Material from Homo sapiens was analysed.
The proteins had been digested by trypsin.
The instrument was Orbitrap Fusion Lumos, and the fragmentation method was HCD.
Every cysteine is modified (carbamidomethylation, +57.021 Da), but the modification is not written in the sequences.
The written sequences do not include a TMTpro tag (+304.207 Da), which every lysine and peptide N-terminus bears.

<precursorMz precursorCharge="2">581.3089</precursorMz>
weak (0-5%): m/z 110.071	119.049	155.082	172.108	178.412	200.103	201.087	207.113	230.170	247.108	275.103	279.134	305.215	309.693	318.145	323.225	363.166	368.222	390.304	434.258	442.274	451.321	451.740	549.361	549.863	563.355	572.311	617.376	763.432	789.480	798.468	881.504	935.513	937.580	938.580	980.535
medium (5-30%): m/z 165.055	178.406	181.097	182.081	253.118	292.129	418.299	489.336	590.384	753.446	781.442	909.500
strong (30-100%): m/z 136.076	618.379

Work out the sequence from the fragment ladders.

Precursor m/z 581.3089, charge 2+, neutral mass 1160.603 Da.

We read the b series from the N-terminus, starting from a proton (1.007):
b1 418.299: +417.292 = L/I with the terminal +304.21
b2 489.336: +71.037 = A
b3 618.379: +129.043 = E
b4 781.442: +163.063 = Y
b5 909.500: +128.058 = Q
b6 980.535: +71.035 = A
Delta (MH+ - H2O - last b): 163.06 = Y

For the matched peptide, LAEYQAY, the calculated mass is 1160.604 Da. Telling L from I takes more than these masses.

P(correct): 99%
Peaks accounted for: b3 at 618.38, Y immonium at 136.08, b4 at 781.44, y1 at 182.08, b2 at 489.34, b1 at 418.30, y2 at 253.12, b5 at 909.50, internal YQ at 292.13, a4 at 753.45, a3 at 590.38, a1 at 390.30, y3-H2O at 363.17, a5 at 881.50, whole tag at 305.22, internal AE at 201.09, b4-H2O at 763.43, internal QA at 200.10, b6 at 980.54, internal QA-CO at 172.11